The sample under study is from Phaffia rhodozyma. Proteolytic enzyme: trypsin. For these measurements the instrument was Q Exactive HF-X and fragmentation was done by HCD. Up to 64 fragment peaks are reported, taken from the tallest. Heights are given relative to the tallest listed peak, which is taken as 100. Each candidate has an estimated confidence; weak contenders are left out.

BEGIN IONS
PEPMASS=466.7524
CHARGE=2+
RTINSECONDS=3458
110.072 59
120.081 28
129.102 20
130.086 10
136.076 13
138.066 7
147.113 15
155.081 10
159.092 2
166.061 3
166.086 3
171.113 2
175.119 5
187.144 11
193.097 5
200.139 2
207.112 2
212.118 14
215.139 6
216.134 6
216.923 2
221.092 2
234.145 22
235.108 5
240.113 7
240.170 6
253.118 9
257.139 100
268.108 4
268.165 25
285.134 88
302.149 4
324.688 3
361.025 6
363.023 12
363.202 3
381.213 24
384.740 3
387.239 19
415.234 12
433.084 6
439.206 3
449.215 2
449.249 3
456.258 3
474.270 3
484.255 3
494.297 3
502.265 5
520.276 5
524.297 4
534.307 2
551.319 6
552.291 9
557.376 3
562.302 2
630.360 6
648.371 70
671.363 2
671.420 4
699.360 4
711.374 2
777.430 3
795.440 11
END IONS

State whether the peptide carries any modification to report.
No, nothing to report.

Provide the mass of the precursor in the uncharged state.
Using (m/z − 1.00728) × 2, the mass is 931.490 Da.

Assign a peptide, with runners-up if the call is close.
HFPGIFSK 99%

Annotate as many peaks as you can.
imm. H (110.072); imm. F (120.081); y1-H2O (129.102); y1-NH3 (130.086); y1 (147.113); int. PG (155.081); int. GI (171.113); int. FS-CO (207.112); y2-H2O (216.134); y2 (234.145); int. FS (235.108); a2 (257.139); int. PGI (268.165); b2 (285.134); int. FPG (302.149); y6++ (324.688); y3-H2O (363.202); y3 (381.213); int. FPGI (415.234); b4 (439.206); y4 (494.297); int. PGIFS (502.265); a5 (524.297); y5 (551.319); b5 (552.291); y6-H2O (630.360); y6 (648.371); a6 (671.363); b6 (699.360); y7-H2O (777.430); y7 (795.440)

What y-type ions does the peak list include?
y1, y2, y3, y4, y5, y6 and y7.

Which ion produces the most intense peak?
The peak at m/z 257.139 belongs to a2, i.e. the first 2 residues (HF), charge 1+, minus CO.